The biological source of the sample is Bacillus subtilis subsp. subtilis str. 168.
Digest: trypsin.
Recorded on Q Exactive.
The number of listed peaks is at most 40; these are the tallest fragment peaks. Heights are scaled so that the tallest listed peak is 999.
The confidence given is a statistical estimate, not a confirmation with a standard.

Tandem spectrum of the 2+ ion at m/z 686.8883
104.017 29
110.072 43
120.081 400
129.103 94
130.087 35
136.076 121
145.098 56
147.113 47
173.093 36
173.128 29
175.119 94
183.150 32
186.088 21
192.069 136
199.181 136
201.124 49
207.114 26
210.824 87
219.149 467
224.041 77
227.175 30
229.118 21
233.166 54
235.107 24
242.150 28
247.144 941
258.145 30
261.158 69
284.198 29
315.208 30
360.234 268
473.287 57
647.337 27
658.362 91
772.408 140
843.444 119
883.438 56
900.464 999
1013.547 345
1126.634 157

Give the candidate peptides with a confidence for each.
VFLIGANGQIGQR (0.99)

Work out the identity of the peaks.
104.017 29 ?
110.072 43 ?
120.081 400 Imm-F
129.103 94 ?
130.087 35 ?
136.076 121 ?
145.098 56 ?
147.113 47 ?
173.093 36 ?
173.128 29 ?
175.119 94 y1
183.150 32 ?
186.088 21 int AN
192.069 136 ?
199.181 136 int LI-CO
201.124 49 ?
207.114 26 ?
210.824 87 ?
219.149 467 a2
224.041 77 ?
227.175 30 int LI
229.118 21 ?
233.166 54 int FL-CO
235.107 24 ?
242.150 28 int QI
247.144 941 b2
258.145 30 ?
261.158 69 int FL
284.198 29 int LIG
315.208 30 ?
360.234 268 ?
473.287 57 y4
647.337 27 ?
658.362 91 y6
772.408 140 y7
843.444 119 y8
883.438 56 y9-NH3
900.464 999 y9
1013.547 345 y10
1126.634 157 y11

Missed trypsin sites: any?
There are none.

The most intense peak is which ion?
The peak at m/z 900.464 is y9: the last 9 residues (GANGQIGQR), charge 1+.